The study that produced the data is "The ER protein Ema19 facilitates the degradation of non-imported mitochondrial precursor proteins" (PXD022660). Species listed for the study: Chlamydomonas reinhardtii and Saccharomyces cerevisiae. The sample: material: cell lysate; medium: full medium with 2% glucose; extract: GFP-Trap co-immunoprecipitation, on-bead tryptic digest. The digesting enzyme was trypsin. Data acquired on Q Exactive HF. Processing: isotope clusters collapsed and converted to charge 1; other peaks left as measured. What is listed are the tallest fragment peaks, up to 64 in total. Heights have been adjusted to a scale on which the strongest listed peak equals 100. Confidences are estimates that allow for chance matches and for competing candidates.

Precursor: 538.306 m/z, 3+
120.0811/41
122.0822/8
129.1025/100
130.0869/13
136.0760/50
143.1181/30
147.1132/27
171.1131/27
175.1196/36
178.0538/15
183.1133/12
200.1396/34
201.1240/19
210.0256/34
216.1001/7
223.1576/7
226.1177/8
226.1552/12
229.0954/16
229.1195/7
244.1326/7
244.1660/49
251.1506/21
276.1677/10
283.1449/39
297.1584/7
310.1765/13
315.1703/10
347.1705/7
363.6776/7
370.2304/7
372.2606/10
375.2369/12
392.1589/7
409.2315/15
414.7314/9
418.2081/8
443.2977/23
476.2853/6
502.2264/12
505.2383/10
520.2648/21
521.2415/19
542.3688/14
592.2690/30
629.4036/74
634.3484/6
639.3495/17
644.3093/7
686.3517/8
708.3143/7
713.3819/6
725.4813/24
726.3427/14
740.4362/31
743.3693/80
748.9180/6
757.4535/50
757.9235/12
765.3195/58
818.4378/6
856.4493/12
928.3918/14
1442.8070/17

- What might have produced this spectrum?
  VADKSQNIQSVAKPK 99%

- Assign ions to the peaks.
  129.1025 y1-H2O; 130.0869 y1-NH3; 143.1181 a2; 147.1132 y1; 171.1131 b2; 226.1552 y2-H2O; 244.1660 y2; 315.1703 b6^2+; 363.6776 b7-NH3^2+; 370.2304 y7-H2O^2+; 372.2606 y3; 443.2977 y4; 542.3688 y5; 629.4036 y6; 713.3819 y13-NH3^2+; 726.3427 b7-NH3; 740.4362 y7-NH3; 743.3693 b7; 748.9180 y14-NH3^2+; 757.4535 y7; 856.4493 b8; 1442.8070 y13

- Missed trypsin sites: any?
  1: after K4.

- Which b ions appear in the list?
  b2, b6, b7 and b8.

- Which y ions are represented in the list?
  y1, y2, y3, y4, y5, y6, y7 and y13.

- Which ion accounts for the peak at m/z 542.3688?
  The peak at m/z 542.3688 is assigned to y5, which represents the last 5 residues (VAKPK), charge 1+.